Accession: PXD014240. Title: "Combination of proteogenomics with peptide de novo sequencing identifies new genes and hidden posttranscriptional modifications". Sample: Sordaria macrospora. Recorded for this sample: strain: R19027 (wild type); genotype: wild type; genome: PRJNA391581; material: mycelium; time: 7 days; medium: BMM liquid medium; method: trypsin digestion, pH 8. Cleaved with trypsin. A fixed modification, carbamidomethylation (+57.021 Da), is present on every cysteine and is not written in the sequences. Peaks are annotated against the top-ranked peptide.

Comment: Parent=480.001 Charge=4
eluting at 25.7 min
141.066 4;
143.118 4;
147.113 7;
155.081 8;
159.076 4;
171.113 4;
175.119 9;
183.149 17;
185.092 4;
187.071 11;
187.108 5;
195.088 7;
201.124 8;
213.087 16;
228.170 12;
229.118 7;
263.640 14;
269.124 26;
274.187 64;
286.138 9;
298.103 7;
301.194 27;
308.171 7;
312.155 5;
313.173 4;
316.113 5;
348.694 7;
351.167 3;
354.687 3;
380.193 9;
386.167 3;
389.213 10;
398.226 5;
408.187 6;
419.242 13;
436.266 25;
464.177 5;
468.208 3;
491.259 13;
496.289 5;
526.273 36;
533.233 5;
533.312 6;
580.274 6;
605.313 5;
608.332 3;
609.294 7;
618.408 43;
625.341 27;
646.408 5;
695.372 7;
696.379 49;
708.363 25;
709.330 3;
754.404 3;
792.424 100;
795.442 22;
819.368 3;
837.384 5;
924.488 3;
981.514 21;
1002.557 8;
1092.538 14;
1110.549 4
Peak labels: 175.119 -> y1 +R | 274.187 -> y2 +V | 389.213 -> y3 +D | 526.273 -> y4 +H | 263.640 -> y4(2+) | 625.341 -> y5 +V | 313.173 -> y5(2+) | 696.379 -> y6 +A | 348.694 -> y6(2+) | 795.442 -> y7 +V | 398.226 -> y7(2+) | 924.488 -> y8 +E | 981.514 -> y9 +G | 491.259 -> y9(2+) | 1110.549 -> y10 +E | 605.313 -> y11(2+) +V | 228.170 -> b2 +VK | 496.289 -> b5 +PGN | 708.363 -> b7 +PD | 354.687 -> b7(2+) | 1092.538 -> y10-H2O | 143.118 -> VA-CO internal | 155.081 -> PG internal | 159.076 -> EG-CO internal | 171.113 -> VA internal | 185.092 -> PD-CO internal | 187.071 -> EG internal | 201.124 -> VE-CO internal | 213.087 -> PD internal | 229.118 -> VE internal | 269.124 -> PGN internal | 286.138 -> VEG internal | 298.103 -> EGE-H2O internal | 308.171 -> AVH internal | 312.155 -> PDV internal | 316.113 -> EGE internal | 580.274 -> PGNPDV internal
Peptide candidates: {"VKPGNPDVEGEVAVHDVR": "99%"}
Modifications: none
Elemental formula: C82H133N25O28
Calculated mass: 1915.9752 Da
Share of listed intensity explained: 59%
Bond coverage: 13 of 17
Protein: tRNA (guanine(37)-N1)-methyltransferase (TRM5, A0A8S8ZZ40)
Protein positions: 381-398
Measured neutral mass: 1915.975 Da
Order not shown by the fragments: V1-K2, P3-N5, P6-D7